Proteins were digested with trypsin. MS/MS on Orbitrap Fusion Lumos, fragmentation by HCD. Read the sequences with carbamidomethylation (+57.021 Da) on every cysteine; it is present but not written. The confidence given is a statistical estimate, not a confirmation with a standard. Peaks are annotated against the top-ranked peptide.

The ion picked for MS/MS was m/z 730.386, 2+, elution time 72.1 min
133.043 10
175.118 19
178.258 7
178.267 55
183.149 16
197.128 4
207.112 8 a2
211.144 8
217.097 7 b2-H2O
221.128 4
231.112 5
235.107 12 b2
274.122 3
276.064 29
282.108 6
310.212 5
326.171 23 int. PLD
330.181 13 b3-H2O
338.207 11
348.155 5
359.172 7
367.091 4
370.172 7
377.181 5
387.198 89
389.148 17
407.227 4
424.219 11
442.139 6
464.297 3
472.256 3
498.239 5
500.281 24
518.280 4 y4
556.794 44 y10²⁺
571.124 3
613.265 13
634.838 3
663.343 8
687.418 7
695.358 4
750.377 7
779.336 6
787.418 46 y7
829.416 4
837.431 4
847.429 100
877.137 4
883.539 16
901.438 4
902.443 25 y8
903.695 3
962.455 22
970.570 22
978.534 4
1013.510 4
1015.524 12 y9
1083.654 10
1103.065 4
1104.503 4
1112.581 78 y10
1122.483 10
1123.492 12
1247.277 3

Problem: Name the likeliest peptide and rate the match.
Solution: FSIPLDPTALEEK
Confidence: 99%
Other candidates: none

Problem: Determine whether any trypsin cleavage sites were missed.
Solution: The peptide contains none.

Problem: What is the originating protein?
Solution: Synaptotagmin-12 (SYT12, A0A096N5Y7, Papio anubis), residues 221 to 233.